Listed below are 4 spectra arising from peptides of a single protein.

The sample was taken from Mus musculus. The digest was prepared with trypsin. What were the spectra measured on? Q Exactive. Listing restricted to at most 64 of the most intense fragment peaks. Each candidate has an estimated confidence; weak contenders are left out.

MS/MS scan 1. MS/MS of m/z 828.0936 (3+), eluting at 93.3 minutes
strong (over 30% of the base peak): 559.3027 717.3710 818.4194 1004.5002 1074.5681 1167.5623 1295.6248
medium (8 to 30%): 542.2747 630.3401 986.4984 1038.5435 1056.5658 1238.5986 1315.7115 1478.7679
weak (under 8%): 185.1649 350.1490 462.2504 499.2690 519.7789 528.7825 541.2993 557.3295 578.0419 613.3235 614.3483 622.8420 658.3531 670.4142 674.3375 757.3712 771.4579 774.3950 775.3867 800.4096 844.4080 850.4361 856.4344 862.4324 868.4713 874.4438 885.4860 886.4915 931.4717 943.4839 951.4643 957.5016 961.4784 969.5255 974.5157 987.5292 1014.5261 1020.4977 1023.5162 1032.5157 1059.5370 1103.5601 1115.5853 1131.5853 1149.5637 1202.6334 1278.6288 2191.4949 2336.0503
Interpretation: LVTKDITDTSIGAYWTSAPGMVR - 99%
Ion assignments: 185.16 [a2+]; 350.15 [YW internal]; 462.25 [y4+]; 528.78 [b10-H2O++]; 542.27 [y5-NH3+]; 557.33 [b5+]; 559.30 [y5+]; 622.84 [b12++]; 630.34 [y6+]; 658.35 [b13++]; 670.41 [b6+]; 717.37 [y7+]; 757.37 [y21+++]; 771.46 [b7+]; 800.41 [y8-H2O+]; 818.42 [y8+]; 868.47 [b8-H2O+]; 874.44 [b16-H2O++]; 886.49 [b8+]; 969.53 [b9-H2O+]; 987.53 [b9+]; 1004.50 [y9+]; 1056.57 [b10-H2O+]; 1074.57 [b10+]; 1167.56 [y10+]; 1238.60 [y11+]; 1295.62 [y12+]; 1315.71 [b13+]; 1478.77 [b14+]

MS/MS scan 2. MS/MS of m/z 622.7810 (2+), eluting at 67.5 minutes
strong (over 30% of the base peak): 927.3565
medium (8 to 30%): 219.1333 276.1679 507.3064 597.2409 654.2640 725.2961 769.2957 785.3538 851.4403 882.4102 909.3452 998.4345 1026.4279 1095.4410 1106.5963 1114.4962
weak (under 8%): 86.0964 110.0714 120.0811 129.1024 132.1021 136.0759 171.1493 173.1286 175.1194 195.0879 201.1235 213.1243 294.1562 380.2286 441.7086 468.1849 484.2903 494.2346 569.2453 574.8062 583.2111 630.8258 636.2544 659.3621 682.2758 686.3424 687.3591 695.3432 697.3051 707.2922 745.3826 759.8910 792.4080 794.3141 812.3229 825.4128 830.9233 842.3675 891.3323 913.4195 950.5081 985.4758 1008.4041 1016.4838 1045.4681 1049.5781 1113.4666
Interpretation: GTWDHGASDVSL - 99%
Ion assignments: 86.10 [L/I immonium]; 110.07 [H immonium]; 132.10 [y1+]; 195.09 [HG internal]; 201.12 [y2-H2O+]; 219.13 [y2+]; 441.71 [y9-H2O++]; 569.25 [a5+]; 597.24 [b5+]; 636.25 [b6-H2O+]; 654.26 [b6+]; 697.31 [a7+]; 707.29 [b7-H2O+]; 725.30 [b7+]; 794.31 [b8-H2O+]; 812.32 [b8+]; 909.35 [b9-H2O+]; 927.36 [b9+]; 998.43 [a10+]; 1008.40 [b10-H2O+]; 1026.43 [b10+]; 1095.44 [b11-H2O+]; 1113.47 [b11+]

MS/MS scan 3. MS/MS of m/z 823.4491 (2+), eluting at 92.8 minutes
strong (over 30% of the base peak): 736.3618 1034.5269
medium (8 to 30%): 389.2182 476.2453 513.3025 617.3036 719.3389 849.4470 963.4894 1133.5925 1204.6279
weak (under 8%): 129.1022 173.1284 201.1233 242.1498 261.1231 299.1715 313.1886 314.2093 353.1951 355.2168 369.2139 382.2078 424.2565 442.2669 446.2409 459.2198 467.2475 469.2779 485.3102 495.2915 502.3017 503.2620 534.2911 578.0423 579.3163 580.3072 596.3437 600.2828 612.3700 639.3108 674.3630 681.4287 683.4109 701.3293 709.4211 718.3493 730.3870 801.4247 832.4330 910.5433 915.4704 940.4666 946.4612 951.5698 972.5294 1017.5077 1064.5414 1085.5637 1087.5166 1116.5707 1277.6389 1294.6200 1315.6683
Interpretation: SLLQAVANLPYKGGNT - 99%
Ion assignments: 173.13 [a2+]; 201.12 [b2+]; 242.15 [LQ internal]; 261.12 [PY internal]; 299.17 [QAV internal]; 313.19 [LQA internal]; 314.21 [b3+]; 389.22 [PYK internal]; 424.26 [b4-H2O+]; 442.27 [b4+]; 446.24 [PYKG internal]; 459.22 [y5-NH3+]; 476.25 [y5+]; 485.31 [a5+]; 495.29 [b5-H2O+]; 502.30 [LPYK internal]; 503.26 [PYKGG internal]; 513.30 [b5+]; 612.37 [b6+]; 617.30 [PYKGGN internal]; 639.31 [y6+]; 683.41 [b7+]; 718.35 [y7-H2O+]; 719.34 [y7-NH3+]; 736.36 [y7+]; 849.45 [y8+]; 910.54 [b9+]; 946.46 [y9-NH3+]; 963.49 [y9+]; 1017.51 [y10-NH3+]; 1034.53 [y10+]; 1116.57 [y11-NH3+]; 1133.59 [y11+]; 1204.63 [y12+]; 1315.67 [y13-NH3+]

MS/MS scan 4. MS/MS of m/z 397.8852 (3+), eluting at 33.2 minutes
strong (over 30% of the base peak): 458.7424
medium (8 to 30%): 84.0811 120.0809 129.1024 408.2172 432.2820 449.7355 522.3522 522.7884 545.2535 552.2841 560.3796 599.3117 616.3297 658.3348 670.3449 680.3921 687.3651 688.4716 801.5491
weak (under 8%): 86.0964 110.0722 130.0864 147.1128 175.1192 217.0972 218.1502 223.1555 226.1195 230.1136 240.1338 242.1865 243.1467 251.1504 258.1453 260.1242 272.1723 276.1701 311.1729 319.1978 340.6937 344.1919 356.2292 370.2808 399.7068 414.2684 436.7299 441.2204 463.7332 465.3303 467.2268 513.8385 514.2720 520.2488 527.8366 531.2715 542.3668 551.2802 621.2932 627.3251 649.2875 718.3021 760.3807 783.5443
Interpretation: FKTQAGMRPR - 99%
Ion assignments: 84.08 [K-NH3 immonium]; 120.08 [F immonium]; 175.12 [y1+]; 230.11 [TQ internal]; 272.17 [y2+]; 276.17 [b2+]; 344.19 [y6++]; 399.71 [y7-NH3++]; 408.22 [y7++]; 449.74 [y8-H2O++]; 458.74 [y8++]; 514.27 [y9-NH3++]; 522.79 [y9++]; 599.31 [y5-NH3+]; 616.33 [y5+]; 670.34 [y6-NH3+]; 687.37 [y6+]

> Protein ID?
Collagen alpha-1(XII) chain (Col12a1, Q60847).